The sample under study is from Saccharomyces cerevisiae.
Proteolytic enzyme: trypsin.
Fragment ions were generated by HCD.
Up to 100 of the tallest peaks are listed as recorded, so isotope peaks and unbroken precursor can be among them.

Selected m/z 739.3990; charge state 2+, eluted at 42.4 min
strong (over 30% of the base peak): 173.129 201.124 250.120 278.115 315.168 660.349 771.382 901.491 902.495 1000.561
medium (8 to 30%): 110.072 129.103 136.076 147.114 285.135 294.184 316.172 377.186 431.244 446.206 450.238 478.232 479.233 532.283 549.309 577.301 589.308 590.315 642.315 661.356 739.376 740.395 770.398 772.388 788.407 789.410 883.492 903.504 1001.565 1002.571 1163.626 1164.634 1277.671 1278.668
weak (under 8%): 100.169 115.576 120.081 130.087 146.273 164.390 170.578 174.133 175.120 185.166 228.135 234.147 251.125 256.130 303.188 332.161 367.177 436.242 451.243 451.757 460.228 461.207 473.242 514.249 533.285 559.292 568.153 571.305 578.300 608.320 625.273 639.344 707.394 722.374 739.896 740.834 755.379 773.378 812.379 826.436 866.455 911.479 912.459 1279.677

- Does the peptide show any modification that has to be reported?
  No, nothing to report.

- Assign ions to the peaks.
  [(147.114, "y1"), (294.184, "y2"), (431.244, "y3"), (589.308, "y5"), (660.349, "y6"), (788.407, "y7"), (901.491, "y8"), (1000.561, "y9"), (1163.626, "y10"), (1277.671, "y11"), (639.344, "y11 2+"), (201.124, "b2"), (315.168, "b3"), (478.232, "b4"), (577.301, "b5"), (129.103, "y1-H2O"), (130.087, "y1-NH3"), (571.305, "y5-H2O"), (770.398, "y7-H2O"), (771.382, "y7-NH3"), (883.492, "y8-H2O"), (461.207, "b4-NH3"), (559.292, "b5-H2O"), (173.129, "a2"), (450.238, "a4"), (549.309, "a5"), (228.135, "internal-IN"), (250.120, "internal-NY-CO"), (278.115, "internal-NY"), (285.135, "internal-HF"), (377.186, "internal-NYV"), (110.072, "imm. H"), (120.081, "imm. F"), (136.076, "imm. Y"), (174.133, "a2 iso1"), (251.125, "internal-NY-CO iso1"), (316.172, "b3 iso1"), (451.243, "a4 iso1"), (479.233, "b4 iso1"), (578.300, "b5 iso1"), (590.315, "y5 iso1"), (661.356, "y6 iso1"), (772.388, "y7-NH3 iso1"), (789.410, "y7 iso1"), (902.495, "y8 iso1"), (903.504, "y8 iso2"), (1001.565, "y9 iso1"), (1002.571, "y9 iso2"), (1164.634, "y10 iso1"), (1278.668, "y11 iso1"), (1279.677, "y11 iso2")]

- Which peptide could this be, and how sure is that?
  SINYVIQAGTHFK - firm